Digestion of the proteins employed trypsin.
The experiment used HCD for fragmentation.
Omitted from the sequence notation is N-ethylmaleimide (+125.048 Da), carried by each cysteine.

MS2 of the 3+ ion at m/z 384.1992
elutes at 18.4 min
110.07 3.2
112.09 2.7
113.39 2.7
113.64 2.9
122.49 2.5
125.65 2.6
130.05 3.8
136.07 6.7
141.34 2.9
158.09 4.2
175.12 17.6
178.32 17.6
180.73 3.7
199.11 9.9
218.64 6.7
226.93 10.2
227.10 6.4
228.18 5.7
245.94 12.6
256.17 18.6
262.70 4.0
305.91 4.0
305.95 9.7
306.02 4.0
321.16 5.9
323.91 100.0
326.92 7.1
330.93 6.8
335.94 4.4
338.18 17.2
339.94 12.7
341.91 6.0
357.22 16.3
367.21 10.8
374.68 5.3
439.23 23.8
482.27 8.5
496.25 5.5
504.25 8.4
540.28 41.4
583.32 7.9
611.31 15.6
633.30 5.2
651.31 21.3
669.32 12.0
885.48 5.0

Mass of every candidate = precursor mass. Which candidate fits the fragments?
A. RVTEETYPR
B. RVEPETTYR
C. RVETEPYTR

Answer: B

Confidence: 0.99
Peak labels:
175.12: y1+
338.18: y2+
439.23: y3+
540.28: y4+
669.32: y5+
256.17: b2+
482.27: b4+
611.31: b5+
158.09: y1-NH3+
321.16: y2-NH3+
651.31: y5-H2O+
374.68: y6-H2O++
367.21: b3-H2O+
228.18: a2+
357.22: a3+
583.32: a5+
199.11: int(EP-CO)
227.10: int(EP)
112.09: imm R-NH3
136.07: imm Y